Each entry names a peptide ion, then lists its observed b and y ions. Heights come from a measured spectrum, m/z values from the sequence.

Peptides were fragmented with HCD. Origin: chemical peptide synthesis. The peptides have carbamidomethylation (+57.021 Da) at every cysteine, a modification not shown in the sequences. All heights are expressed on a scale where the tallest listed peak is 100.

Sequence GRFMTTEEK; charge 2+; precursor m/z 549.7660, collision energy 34
147.113 | 58 <y1+>
214.130 | 9 <b2+>
276.155 | 40 <y2+>
361.198 | 3 <b3+>
405.198 | 4 <y3+>
492.239 | 9 <b4+>
506.246 | 6 <y4+>
593.286 | 17 <b5+>
607.293 | 6 <y5+>
694.334 | 29 <b6+>
738.334 | 5 <y6+>
823.377 | 100 <b7+>
885.402 | 7 <y7+>
952.419 | 52 <b8+>

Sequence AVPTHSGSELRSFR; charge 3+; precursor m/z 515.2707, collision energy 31
171.113 | 14 <b2+>
175.119 | 2 <y1+>
339.706 | 15 <y5++>
409.219 | 1 <y3+>
476.254 | 7 <y8++>
519.770 | 26 <y9++>
588.299 | 38 <y10++>
638.823 | 26 <y11++>
687.350 | 100 <y12++>

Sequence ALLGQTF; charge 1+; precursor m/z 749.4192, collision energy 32
166.086 | 45 <y1+>
185.128 | 100 <b2+>
267.134 | 75 <y2+>
298.213 | 37 <b3+>
355.234 | 36 <b4+>
483.293 | 15 <b5+>
565.298 | 14 <y5+>
584.340 | 18 <b6+>

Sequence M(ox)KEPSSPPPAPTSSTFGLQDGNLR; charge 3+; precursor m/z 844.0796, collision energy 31
175.119 | 15 <y1+>
276.138 | 23 <b2+>
288.203 | 6 <y2+>
387.179 | 17 <b7++>
402.246 | 4 <y3+>
405.180 | 30 <b3+>
435.705 | 13 <b8++>
459.267 | 73 <y4+>
484.231 | 8 <b9++>
502.233 | 6 <b4+>
510.267 | 3 <y9++>
519.750 | 5 <b10++>
568.276 | 4 <b11++>
574.294 | 29 <y5+>
589.265 | 4 <b5+>
676.297 | 46 <b6+>
698.347 | 3 <y13++>
702.353 | 49 <y6+>
746.873 | 27 <y14++>
756.356 | 4 <b15++>
773.350 | 11 <b7+>
782.392 | 4 <y15++>
815.437 | 26 <y7+>
830.918 | 4 <y16++>
872.458 | 100 <y8+>
879.444 | 48 <y17++>
927.971 | 31 <y18++>
1019.527 | 63 <y9+>
1038.492 | 32 <b10+>
1120.575 | 31 <y10+>
1207.607 | 25 <y11+>
1294.639 | 28 <y12+>
1323.625 | 2 <b13+>
1395.686 | 12 <y13+>
1492.739 | 42 <y14+>
1563.776 | 9 <y15+>
1660.829 | 13 <y16+>

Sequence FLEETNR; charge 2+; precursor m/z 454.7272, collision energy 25
175.119 | 1 <y1+>
261.160 | 23 <b2+>
289.162 | 2 <y2+>
381.193 | 4 <y6++>
390.210 | 9 <y3+>
519.252 | 19 <y4+>
648.295 | 100 <y5+>
761.379 | 14 <y6+>

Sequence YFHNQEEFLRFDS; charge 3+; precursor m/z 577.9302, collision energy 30
106.050 | 25 <y1+>
221.077 | 7 <y2+>
281.624 | 2 <b4++>
311.139 | 3 <b2+>
319.169 | 2 <y5++>
345.653 | 9 <b5++>
368.145 | 2 <y3+>
392.703 | 5 <y6++>
410.175 | 17 <b6++>
448.198 | 23 <b3+>
474.696 | 11 <b7++>
524.246 | 40 <y4+>
562.241 | 13 <b4+>
637.330 | 76 <y5+>
682.823 | 7 <b10++>
690.299 | 25 <b5+>
711.326 | 6 <y11++>
756.357 | 2 <b11++>
784.399 | 100 <y6+>
784.860 | 6 <y12++>
813.870 | 9 <b12++>
819.342 | 23 <b6+>
913.441 | 41 <y7+>
948.385 | 19 <b7+>
1042.484 | 8 <y8+>
1095.453 | 3 <b8+>
1284.585 | 3 <y10+>